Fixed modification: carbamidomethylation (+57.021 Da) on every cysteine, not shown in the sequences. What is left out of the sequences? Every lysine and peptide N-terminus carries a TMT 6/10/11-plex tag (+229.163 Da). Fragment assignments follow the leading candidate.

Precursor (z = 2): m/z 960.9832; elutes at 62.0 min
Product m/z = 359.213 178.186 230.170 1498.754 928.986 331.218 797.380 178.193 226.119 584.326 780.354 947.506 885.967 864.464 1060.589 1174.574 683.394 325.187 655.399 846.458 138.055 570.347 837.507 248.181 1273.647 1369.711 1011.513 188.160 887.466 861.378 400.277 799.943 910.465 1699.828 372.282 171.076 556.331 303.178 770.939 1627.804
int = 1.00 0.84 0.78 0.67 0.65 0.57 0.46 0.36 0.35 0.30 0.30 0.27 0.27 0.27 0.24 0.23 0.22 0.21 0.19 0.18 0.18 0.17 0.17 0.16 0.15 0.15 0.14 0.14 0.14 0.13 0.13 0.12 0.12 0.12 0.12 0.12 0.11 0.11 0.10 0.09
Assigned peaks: 861.378 y7; 359.213 b1; 584.326 b3; 683.394 b4; 846.458 b5; 947.506 b6; 1060.589 b7; 331.218 a1; 556.331 a3; 655.399 a4; 325.187 internal PQV; 230.170 whole tag
Suggested sequence: EPQVYTLP[+15.9949]PSREEM
Conf.: 40%
Other candidates: EPQVYTLPP[+15.9949]SREEM 40%
The doubt is over which residue is modified.
Observed mass: 1919.952 Da

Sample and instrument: The material is from Homo sapiens. The study examines how exposure to conventional glucose-based peritoneal dialysis fluid changes the proteome of peritoneal vascular endothelium. Omental arterioles were micro-dissected from biopsies of children on peritoneal dialysis and of age-matched controls with normal renal function, then compared by TMT multiplexed proteomics; a parallel in vitro endothelial cell model tested dialysis fluid with and without alanyl-glutamine. Protease: trypsin. The measurements used Q Exactive as the mass spectrometer and HCD for fragmentation.